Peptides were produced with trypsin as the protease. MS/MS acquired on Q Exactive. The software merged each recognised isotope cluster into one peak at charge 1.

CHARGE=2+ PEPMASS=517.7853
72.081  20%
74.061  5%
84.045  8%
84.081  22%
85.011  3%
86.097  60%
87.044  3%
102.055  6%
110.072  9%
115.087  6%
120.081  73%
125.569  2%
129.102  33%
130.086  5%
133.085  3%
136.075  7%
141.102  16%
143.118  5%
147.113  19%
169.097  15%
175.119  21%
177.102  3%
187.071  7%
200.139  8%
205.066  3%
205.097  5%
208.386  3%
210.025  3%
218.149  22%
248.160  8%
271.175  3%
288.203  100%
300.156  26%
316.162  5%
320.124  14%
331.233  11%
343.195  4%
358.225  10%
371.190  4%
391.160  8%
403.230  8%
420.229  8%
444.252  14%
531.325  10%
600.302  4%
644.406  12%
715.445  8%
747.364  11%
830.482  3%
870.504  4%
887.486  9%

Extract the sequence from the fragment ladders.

The uncharged mass of the precursor at m/z 517.7853 (2+) is 1033.556 Da.

Stepping through the y ions from the C-terminus, beginning from water plus a proton (19.018):
y1 175.119: +156.101 = R
y2 288.203: +113.084 = L/I
y3 403.230: +115.027 = D
y4 531.325: +128.095 = K
y5 644.406: +113.081 = L/I
y6 715.445: +71.039 = A
y7 830.482: +115.037 = D
y8 887.486: +57.004 = G
MH+ exceeds the last y ion by 147.08, corresponding to F

b series | from N-terminus | start H+ (1.007):
b2 205.097: +204.090 = a gap that fits F + G (order open)
b3 320.124: +115.027 = D
b4 391.160: +71.036 = A
b? 747.364: +356.204 = a gap (residues unknown)
The last b ion falls 269.19 short of MH+ minus water, which corresponds to a gap that fits L/I + R (order open)

matched_peptide = FGDALKDIR; calculated_mass = 1033.556 Da. The ladders do not distinguish L from I.

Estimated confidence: 99%
Assignments:
* 175.119 = y1+
* 288.203 = y2+
* 403.230 = y3+
* 531.325 = y4+
* 644.406 = y5+
* 715.445 = y6+
* 358.225 = y6++
* 830.482 = y7+
* 887.486 = y8+
* 444.252 = y8++
* 205.097 = b2+
* 320.124 = b3+
* 391.160 = b4+
* 747.364 = b7+
* 271.175 = y2-NH3+
* 177.102 = a2+
* 187.071 = int DA
* 300.156 = int DAL
* 84.081 = immonium K-NH3
* 86.097 = immonium L/I
* 120.081 = immonium F